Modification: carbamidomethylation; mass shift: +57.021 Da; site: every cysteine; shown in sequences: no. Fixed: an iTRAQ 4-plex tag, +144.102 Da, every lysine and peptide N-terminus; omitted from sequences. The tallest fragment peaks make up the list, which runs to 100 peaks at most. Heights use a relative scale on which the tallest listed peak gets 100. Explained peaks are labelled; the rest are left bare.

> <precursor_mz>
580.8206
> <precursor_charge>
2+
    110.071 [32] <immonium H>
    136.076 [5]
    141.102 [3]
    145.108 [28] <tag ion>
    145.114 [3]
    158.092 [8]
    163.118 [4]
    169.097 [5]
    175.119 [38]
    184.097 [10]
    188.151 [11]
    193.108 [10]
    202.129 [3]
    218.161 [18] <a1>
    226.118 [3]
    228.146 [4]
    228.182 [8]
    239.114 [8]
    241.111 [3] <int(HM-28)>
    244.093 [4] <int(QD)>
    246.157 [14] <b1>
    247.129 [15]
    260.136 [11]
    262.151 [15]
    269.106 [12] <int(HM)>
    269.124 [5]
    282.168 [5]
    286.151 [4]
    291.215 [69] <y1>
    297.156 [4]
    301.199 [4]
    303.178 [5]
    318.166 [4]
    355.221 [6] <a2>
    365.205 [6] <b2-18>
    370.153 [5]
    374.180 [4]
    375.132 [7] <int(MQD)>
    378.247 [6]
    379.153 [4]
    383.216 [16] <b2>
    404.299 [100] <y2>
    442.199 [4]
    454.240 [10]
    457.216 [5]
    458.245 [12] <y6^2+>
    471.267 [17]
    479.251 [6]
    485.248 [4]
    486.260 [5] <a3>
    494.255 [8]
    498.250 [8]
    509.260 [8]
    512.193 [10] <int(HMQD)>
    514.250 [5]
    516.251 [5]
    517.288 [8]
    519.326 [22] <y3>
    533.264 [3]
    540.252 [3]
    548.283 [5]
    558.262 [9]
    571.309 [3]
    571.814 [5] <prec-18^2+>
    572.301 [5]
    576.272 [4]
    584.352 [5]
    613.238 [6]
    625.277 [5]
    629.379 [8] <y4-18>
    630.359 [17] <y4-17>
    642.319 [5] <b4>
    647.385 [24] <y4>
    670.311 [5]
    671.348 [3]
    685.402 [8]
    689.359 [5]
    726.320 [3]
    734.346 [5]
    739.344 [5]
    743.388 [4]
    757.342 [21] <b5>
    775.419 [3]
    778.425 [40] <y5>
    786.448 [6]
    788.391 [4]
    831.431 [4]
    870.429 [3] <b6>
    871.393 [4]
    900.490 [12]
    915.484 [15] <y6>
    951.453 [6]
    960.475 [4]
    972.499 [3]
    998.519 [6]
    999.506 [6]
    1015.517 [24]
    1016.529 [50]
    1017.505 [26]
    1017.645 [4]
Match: THMQDLK, probability 0.99
Elemental formula: C44[13C]6H85N13[15N]2O14S; Error: +0.3 ppm; Share of listed intensity explained: 48%; Cleavages seen: 6 of 6; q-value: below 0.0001; Stretches of unproven order: none

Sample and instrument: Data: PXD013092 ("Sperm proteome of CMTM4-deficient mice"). Sample source (organism): Mus musculus. Recorded for this sample: material: sperm; itraq mix: Cmtm4 knockout and wild type. The sample was digested using trypsin. The instrument used was Q Exactive.